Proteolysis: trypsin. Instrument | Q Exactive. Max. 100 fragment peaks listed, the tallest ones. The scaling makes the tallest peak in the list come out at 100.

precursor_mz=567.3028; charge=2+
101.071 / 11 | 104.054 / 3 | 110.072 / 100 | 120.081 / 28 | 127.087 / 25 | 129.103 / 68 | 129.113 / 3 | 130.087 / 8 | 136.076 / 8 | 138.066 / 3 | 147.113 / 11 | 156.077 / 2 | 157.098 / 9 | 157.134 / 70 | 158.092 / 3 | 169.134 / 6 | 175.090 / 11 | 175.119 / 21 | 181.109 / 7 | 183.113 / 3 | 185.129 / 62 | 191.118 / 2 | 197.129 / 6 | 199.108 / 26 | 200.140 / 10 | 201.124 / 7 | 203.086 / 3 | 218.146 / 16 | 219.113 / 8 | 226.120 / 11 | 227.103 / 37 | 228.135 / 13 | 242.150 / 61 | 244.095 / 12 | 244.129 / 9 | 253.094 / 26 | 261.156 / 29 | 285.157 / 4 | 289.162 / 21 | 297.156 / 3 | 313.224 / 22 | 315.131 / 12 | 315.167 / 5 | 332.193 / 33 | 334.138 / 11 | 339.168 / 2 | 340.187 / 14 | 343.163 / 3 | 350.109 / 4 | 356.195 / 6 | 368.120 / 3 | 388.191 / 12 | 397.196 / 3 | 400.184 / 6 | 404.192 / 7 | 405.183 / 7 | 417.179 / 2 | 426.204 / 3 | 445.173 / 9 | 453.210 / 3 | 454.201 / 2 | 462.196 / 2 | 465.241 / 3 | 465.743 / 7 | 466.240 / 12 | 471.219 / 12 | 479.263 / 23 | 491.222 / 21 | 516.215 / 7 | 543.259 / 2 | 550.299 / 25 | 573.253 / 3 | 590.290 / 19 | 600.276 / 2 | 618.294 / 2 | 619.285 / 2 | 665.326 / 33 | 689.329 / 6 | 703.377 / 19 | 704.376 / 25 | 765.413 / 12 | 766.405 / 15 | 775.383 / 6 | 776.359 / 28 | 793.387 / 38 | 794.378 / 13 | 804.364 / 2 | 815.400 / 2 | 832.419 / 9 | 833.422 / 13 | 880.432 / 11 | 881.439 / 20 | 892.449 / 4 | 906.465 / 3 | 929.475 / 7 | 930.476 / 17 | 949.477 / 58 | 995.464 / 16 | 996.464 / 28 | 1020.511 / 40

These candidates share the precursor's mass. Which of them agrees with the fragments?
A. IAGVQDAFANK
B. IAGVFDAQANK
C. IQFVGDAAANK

Pick A, IAGVQDAFANK. Matched b and y ions stand at 13 for A, 10 for B and 6 for C.

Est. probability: 99%
Assigned peaks:
a2	157.134
y1-H2O	129.103
b2	185.129
b3	242.150
y9	949.477
y10	1020.511
y7	793.387
y3	332.193
y6	665.326
y2	261.156
y7-NH3	776.359
imm(F)	120.081
y5	550.299
y4	479.263
AGV internal	228.135
QDA internal	315.131
y9-H2O++	466.240
y7-H2O++	388.191
DAF internal	334.138
imm(Q)	101.071
y1	147.113
y2-NH3	244.129
y1-NH3	130.087
AFAN internal	404.192
GVQD internal	400.184
AGVQ internal	356.195
y3-NH3	315.167
GVQ internal	285.157
y8	892.449
VQD internal	343.163
y7++	397.196
QDAF internal	462.196